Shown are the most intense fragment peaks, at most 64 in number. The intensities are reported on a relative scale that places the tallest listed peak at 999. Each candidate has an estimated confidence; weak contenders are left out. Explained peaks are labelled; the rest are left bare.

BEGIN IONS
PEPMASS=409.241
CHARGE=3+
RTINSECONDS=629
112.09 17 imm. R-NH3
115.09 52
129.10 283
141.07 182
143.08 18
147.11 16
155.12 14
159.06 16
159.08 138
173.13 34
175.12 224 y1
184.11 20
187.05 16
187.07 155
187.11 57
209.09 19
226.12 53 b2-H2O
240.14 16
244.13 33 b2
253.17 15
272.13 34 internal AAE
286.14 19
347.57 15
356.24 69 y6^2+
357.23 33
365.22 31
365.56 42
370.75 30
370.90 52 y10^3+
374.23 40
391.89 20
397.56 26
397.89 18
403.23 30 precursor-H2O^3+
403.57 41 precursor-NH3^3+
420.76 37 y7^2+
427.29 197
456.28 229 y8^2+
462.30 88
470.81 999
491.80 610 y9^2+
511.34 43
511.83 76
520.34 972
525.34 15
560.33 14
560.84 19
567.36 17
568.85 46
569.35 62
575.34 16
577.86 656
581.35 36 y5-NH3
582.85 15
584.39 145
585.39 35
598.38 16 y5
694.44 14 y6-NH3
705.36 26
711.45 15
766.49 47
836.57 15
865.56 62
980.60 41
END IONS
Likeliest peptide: DKAAELGLRPR
Estimated probability: 99%
Close rivals: none close
Theoretical neutral mass: 1224.6939 Da
Intensity explained: 23%
Cleavages seen: 7 of 10
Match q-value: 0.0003
Protein: Acetyl-CoA acetyltransferase (DEACI_1943, A0A8S0W7Y6)
Location: 248-258
Protein's organism: Acididesulfobacillus acetoxydans

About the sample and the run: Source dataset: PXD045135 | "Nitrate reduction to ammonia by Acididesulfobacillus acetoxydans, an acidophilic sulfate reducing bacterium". The sample originates from Acididesulfobacillus acetoxydans. Experimental condition: strain: DSM 29876; material: cells; medium: anoxic basal medium with glycerol and yeast extract; time: mid-exponential phase; treatment: sulfate as electron acceptor (20 mM sulfate). The proteins were cleaved with trypsin. Acquisition: HCD on Orbitrap Exploris 480.